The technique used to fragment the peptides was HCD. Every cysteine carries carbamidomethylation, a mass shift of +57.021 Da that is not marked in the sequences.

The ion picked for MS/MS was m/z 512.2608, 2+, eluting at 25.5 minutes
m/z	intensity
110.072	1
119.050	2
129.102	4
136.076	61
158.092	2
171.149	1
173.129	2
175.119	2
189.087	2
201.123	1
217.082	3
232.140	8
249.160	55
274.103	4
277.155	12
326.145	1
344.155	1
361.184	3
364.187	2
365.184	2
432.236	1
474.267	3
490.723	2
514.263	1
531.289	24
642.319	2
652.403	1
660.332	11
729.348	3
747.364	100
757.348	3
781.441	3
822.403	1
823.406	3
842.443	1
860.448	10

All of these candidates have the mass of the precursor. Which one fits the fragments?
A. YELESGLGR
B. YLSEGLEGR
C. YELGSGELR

The answer is B, YLSEGLEGR. The b and y ions that match come to 3 for A, 10 for B and 3 for C.

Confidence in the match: almost certain
Peaks accounted for:
  136.076 Imm-Y
  158.092 y1-NH3+
  173.129 internal-LS-CO
  175.119 y1+
  189.087 internal-SE-CO
  201.123 internal-LS
  217.082 internal-SE
  232.140 y2+
  249.160 a2+
  274.103 internal-SEG
  277.155 b2+
  344.155 y3-NH3+
  361.184 y3+
  364.187 b3+
  365.184 y7-H2O++
  474.267 y4+
  514.263 y5-NH3+
  531.289 y5+
  642.319 y6-H2O+
  660.332 y6+
  729.348 y7-H2O+
  747.364 y7+
  842.443 y8-H2O+
  860.448 y8+